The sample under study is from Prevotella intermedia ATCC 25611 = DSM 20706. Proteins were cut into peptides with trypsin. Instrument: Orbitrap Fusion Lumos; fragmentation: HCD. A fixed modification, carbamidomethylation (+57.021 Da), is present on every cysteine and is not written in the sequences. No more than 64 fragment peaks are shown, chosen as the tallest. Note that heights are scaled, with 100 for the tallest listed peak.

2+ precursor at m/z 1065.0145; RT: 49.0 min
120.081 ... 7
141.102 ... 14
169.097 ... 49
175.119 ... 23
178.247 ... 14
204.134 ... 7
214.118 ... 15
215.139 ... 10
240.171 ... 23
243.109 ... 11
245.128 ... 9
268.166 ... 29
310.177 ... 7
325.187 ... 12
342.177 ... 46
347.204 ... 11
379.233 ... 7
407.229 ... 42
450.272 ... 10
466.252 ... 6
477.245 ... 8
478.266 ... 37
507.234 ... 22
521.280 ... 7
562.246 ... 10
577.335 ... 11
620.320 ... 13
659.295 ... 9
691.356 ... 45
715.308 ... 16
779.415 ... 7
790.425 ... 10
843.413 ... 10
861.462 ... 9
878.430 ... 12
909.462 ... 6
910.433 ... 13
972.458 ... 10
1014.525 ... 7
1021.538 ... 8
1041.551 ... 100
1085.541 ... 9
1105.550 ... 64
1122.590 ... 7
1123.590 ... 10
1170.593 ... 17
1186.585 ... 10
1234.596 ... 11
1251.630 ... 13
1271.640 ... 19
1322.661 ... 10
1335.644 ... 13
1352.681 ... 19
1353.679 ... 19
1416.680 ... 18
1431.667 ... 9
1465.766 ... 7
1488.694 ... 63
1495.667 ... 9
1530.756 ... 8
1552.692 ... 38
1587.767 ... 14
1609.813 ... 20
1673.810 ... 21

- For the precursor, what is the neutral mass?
  (m/z − 1.00728) × 2 = 2128.014 Da.

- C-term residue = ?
  Arginine (R)

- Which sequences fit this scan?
  [-17.0265]-QVVPAVGCTEPM[+15.9949]AVALCTAR - 0.99

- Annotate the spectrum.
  {"175.119": "y1", "268.166": "internal VPA", "310.177": "b3", "325.187": "internal PAVG", "347.204": "y3", "379.233": "a4", "407.229": "b4", "450.272": "a5", "478.266": "b5", "507.234": "y4", "577.335": "b6", "620.320": "y5", "691.356": "y6", "790.425": "y7", "861.462": "y8", "878.430": "y17-CH4SO(2+)", "910.433": "y17(2+)", "1041.551": "y10-CH4SO", "1105.550": "y10", "1170.593": "y11-CH4SO", "1234.596": "y11", "1271.640": "y12-CH4SO", "1335.644": "y12", "1431.667": "y13-CH4SO", "1488.694": "y14-CH4SO", "1495.667": "y13", "1552.692": "y14", "1587.767": "y15-CH4SO"}

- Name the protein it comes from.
  UPF0597 protein CLI71_04110 (CLI71_04110, A0A2A6EGP1), residues 17 to 36; it is shared, with other genes numbering 11.

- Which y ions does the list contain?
  y1, y3, y4, y5, y6, y7, y8, y10, y11, y12, y13, y14 and y17.

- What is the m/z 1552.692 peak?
  At m/z 1552.692: y14, corresponding to the last 14 residues (GCTEPMAVALCTAR), charge 1+.

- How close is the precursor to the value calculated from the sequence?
  A theoretical m/z of 1065.0130 puts the error at +1.4 ppm.